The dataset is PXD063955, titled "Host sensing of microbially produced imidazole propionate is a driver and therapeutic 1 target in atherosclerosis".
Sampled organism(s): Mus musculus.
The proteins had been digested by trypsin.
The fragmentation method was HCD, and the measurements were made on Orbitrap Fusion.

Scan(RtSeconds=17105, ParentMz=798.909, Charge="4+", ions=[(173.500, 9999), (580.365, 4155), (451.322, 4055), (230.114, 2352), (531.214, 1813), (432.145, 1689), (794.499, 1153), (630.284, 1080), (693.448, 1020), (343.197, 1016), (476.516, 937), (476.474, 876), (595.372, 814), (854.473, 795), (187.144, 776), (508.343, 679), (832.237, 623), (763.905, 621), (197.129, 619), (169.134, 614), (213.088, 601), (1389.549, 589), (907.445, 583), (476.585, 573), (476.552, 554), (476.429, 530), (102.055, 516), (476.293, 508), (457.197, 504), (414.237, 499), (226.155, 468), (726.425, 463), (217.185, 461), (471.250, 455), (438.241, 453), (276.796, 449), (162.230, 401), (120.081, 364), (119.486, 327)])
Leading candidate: TQLASWSDPTEETGPVAGILDTETLEK(tmtpro)
P(correct): 90%
Could also be: -
PTMs: a TMTpro tag on K27
Chemical formula: C133[13C]7H223N31[15N]2O51
Calculated mass: 3191.6046 Da
Backbone bonds with an ion: 7 of 26
From protein: Plectin (Plec, Q9QXS1)
Residues: 4409-4435
Organism: Mus musculus
Explained peaks:
102.06 Imm-E
213.09 b2-NH3
230.11 b2
343.20 b3
414.24 b4
451.32 y1
457.20 internal PTEE
580.37 y2
693.45 y3
794.50 y4